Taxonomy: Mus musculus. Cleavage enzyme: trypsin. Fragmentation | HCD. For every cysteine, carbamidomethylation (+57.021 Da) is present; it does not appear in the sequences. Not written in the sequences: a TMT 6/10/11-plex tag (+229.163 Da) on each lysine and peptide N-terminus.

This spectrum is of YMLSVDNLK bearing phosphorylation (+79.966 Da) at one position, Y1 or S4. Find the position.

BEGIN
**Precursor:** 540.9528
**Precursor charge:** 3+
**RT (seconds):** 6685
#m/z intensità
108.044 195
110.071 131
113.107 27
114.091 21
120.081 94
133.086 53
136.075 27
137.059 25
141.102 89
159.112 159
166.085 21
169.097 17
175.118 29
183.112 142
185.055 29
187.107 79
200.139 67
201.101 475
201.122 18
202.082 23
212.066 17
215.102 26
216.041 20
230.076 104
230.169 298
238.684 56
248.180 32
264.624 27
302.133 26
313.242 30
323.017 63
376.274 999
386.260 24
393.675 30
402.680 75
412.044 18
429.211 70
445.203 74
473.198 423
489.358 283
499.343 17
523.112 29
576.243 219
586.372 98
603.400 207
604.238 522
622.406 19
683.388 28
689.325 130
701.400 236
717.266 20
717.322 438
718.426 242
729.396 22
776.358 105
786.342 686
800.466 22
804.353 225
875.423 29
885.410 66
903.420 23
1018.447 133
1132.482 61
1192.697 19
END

Y1 is the modified position, so the peptide reads Y[Phospho]MLSVDNLK. Checked against b1 at 473.198, b2 at 604.238 and b3 at 717.322: Y1 fits, no fit for S4.

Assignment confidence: 99%
What each peak is:
* 376.274 = y1
* 489.358 = y2
* 603.400 = y3
* 718.426 = y4
* 473.198 = b1
* 604.238 = b2
* 717.322 = b3
* 804.353 = b4
* 903.420 = b5
* 1018.447 = b6
* 1132.482 = b7
* 586.372 = y3-NH3
* 701.400 = y4-NH3
* 800.466 = y5-NH3
* 786.342 = b4-H2O
* 885.410 = b5-H2O
* 445.203 = a1
* 576.243 = a2
* 689.325 = a3
* 776.358 = a4
* 875.423 = a5
* 159.112 = int(SV-CO)
* 169.097 = int(SV-H2O)
* 183.112 = int(LS-H2O)
* 187.107 = int(SV)
* 201.122 = int(LS)
* 202.082 = int(DN-CO)
* 215.102 = int(VD)
* 230.076 = int(DN)
* 302.133 = int(SVD)
* 136.075 = imm(Y)
* 216.041 = imm(Y(ph))
* 230.169 = cleaved tag